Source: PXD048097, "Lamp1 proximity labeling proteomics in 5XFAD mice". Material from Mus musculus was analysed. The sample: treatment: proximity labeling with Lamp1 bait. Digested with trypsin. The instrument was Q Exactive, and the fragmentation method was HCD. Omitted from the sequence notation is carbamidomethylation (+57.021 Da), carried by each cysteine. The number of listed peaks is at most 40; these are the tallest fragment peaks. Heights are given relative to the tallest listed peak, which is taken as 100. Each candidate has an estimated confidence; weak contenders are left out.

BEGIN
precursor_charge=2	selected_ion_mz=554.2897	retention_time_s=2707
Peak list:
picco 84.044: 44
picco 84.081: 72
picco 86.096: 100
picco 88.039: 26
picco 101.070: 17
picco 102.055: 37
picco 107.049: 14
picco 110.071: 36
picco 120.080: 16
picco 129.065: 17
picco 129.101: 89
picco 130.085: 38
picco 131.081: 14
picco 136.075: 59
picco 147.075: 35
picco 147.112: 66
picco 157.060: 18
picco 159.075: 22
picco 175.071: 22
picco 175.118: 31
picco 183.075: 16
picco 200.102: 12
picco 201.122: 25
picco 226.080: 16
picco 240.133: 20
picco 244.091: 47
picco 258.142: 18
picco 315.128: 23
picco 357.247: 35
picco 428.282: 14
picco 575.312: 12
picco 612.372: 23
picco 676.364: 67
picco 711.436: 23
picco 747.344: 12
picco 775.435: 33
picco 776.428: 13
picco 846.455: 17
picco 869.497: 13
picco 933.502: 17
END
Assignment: SSSAVTM[Oxidation]APIK (high, 99%)
Modifications: oxidation on M7; Calculated mass: 1106.5642 Da; Mass error: +0.6 ppm; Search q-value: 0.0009; Measured neutral mass: 1106.565 Da; Residues the ladder does not order: S3-A4, P9-I10
Peak assignments: 147.112 (y1+) | 357.247 (y3+) | 428.282 (y4+) | 575.312 (y5+) | 676.364 (y6+) | 775.435 (y7+) | 933.502 (y9+) | 175.071 (b2+) | 129.101 (y1-H2O+) | 130.085 (y1-NH3+) | 711.436 (y7-CH4SO+) | 869.497 (y9-CH4SO+) | 157.060 (b2-H2O+) | 244.091 (b3-H2O+) | 315.128 (b4-H2O+) | 147.075 (a2+) | 131.081 (int. SA-CO) | 159.075 (int. SA) | 201.122 (int. VT) | 240.133 (int. SAV-H2O) | 258.142 (int. SAV) | 84.081 (imm. K-NH3) | 86.096 (imm. L/I)